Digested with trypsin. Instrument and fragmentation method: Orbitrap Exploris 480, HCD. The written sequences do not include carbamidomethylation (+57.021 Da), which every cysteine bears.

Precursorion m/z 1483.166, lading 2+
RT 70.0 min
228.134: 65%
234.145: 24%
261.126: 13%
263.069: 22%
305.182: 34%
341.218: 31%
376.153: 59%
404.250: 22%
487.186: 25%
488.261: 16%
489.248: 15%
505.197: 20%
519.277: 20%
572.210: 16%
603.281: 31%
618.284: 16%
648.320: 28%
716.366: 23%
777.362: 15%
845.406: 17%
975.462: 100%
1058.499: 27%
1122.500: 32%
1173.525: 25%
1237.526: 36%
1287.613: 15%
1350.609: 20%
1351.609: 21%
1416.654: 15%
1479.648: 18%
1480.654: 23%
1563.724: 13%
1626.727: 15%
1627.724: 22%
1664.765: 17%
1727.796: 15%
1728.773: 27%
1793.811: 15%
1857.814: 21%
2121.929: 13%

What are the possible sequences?
VQIM(ox)DLETYETFEIDM(ox)PTEEDVASK, 99%

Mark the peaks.
b(2)+ 228.134
y(2)+ 234.145
int IM(ox) 261.126
int M(ox)D 263.069
y(3)+ 305.182
b(3)+ 341.218
int IM(ox)D 376.153
y(4)+ 404.250
int M(ox)DLE 505.197
y(5)+ 519.277
b(5)+ 603.281
y(6)+ 648.320
b(6)+ 716.366
y(7)+ 777.362
b(7)+ 845.406
y(9)+ 975.462
y(10)-CH4SO+ 1058.499
y(10)+ 1122.500
y(20)-NH3++ 1173.525
y(11)+ 1237.526
y(12)+ 1350.609
y(12)+ M+1 1351.609
y(13)+ 1479.648
y(13)+ M+1 1480.654
y(14)+ 1626.727
y(14)+ M+1 1627.724

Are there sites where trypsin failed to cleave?
No.